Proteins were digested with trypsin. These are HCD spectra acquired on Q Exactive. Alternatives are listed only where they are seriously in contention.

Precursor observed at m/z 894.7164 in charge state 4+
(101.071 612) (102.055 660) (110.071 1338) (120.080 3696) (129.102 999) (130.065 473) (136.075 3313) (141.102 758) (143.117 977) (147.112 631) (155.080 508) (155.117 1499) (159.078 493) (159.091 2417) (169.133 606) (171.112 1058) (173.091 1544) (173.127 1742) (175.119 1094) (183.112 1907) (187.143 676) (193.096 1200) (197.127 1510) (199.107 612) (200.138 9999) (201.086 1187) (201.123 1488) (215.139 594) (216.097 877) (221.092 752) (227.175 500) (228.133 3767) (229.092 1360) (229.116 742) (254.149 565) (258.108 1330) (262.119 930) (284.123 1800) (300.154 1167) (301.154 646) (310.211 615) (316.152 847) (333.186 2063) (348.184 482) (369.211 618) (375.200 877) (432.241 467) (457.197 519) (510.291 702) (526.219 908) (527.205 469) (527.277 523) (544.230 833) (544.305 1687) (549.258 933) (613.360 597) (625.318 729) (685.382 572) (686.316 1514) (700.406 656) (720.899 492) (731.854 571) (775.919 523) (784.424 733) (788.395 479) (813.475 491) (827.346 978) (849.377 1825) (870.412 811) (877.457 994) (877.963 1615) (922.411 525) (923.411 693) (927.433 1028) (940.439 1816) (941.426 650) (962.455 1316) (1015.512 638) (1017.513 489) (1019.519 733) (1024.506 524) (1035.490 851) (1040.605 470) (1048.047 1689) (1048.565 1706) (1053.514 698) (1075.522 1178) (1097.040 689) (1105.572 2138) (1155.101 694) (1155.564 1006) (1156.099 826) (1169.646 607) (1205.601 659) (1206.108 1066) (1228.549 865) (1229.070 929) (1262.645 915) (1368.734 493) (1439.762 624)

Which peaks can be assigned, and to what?
mz,ion
147.11,y1
348.18,y3
544.31,y5
700.41,y6
813.48,y7
1040.61,y9
1169.65,y10
1368.73,y12
1439.76,y13
784.42,y14²⁺
877.46,y15²⁺
1019.52,y18²⁺
1048.05,y19²⁺
1105.57,y20²⁺
1155.10,y21²⁺
1205.60,y22²⁺
201.09,b2
258.11,b3
544.23,b6
827.35,b9
940.44,b10
1053.51,b11
129.10,y1-H2O
527.28,y5-NH3
775.92,y14-NH3²⁺
1097.04,y20-NH3²⁺
526.22,b6-H2O
527.21,b6-NH3
922.41,b10-H2O
923.41,b10-NH3
1035.49,b11-H2O
173.09,a2
229.09,int. GGN
284.12,int. PAD
300.15,int. ADL
510.29,int. PADLL
101.07,immonium Q
102.06,immonium E
159.09,immonium W
877.96,y15²⁺ iso1
1206.11,y22²⁺ iso1

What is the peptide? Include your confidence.
AEGANTPADLLITVDGGNLWQAAQENILRPVNSK
Certainty: firm, 99%